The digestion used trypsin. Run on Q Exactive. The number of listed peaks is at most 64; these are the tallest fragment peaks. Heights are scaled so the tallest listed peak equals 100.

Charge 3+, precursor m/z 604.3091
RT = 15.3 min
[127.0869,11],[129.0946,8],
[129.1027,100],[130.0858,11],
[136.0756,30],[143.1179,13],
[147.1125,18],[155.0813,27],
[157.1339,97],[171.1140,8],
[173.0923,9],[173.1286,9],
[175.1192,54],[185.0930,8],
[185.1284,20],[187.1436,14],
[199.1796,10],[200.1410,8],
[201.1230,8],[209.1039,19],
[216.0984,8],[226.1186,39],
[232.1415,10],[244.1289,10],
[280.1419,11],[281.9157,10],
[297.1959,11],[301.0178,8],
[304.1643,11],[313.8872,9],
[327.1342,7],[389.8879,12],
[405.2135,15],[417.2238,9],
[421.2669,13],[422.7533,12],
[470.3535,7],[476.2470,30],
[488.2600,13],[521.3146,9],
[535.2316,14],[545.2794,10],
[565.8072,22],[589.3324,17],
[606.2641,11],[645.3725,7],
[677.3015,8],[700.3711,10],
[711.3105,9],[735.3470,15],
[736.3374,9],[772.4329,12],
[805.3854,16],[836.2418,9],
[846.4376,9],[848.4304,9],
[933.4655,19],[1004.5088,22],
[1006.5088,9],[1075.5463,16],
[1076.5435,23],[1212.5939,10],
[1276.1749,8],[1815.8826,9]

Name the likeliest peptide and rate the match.
AIQSQAHAASEQLATER [high, 99%]

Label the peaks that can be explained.
157.1339 → a2
175.1192 → y1
476.2470 → y4
1004.5088 → y9
185.1284 → b2
933.4655 → y8
589.3324 → y5
1075.5463 → y10
805.3854 → y15-17^2+
405.2135 → y3
304.1643 → y2
280.1419 → int AHA
1212.5939 → y11
700.3711 → y6-17
846.4376 → y7

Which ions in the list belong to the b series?
b2.

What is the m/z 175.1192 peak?
The identity of the m/z 175.1192 peak is y1: the last residue (R), charge 1+.

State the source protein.
Vitamin B12-dependent ribonucleotide reductase (nrdZ, A0A0K2GB93), residues 379 to 395.